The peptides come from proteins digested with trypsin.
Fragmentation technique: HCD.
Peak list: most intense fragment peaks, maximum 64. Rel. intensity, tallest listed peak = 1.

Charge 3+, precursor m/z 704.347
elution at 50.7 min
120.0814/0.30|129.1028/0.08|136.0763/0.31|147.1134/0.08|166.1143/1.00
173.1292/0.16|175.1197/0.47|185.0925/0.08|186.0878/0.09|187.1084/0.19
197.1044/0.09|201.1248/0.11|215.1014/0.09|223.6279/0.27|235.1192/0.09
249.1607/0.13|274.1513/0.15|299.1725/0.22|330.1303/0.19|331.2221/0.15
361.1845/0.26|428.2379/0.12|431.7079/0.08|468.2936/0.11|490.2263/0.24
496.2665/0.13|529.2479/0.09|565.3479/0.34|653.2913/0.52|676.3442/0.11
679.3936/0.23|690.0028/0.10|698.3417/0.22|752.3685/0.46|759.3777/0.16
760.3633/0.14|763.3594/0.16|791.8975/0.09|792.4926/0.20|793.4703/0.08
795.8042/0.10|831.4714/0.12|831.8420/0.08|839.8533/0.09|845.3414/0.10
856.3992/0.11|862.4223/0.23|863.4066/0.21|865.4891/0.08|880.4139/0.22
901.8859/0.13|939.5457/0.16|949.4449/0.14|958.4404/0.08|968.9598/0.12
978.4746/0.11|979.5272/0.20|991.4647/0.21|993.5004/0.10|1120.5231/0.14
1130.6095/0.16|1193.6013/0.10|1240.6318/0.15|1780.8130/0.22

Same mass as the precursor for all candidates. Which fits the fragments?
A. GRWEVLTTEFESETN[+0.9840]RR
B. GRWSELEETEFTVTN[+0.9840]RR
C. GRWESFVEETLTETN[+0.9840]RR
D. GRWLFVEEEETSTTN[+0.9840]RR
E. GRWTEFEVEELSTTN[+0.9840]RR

Answer C: GRWESFVEETLTETN[+0.9840]RR. b and y ions matched in the spectrum: 13 for A, 9 for B, 18 for C, 9 for D and 9 for E.

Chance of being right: 0.99
Annotated peaks: imm(F) 120.0814, y2^2 166.1143, y1 175.1197, b2-17 197.1044, y3^2 223.6279, y4^2 274.1513, y2 331.2221, y3-18 428.2379, b7^2 431.7079, y8^2 496.2665, b4 529.2479, y5 676.3442, p-18^3 698.3417, y6-18 759.3777, y6-17 760.3633, b6 763.3594, y13^2 791.8975, y14^2 856.3992, b7 862.4223, y15^2 949.4449, b16^2 968.9598, b8 991.4647, b9 1120.5231, b15 1780.8130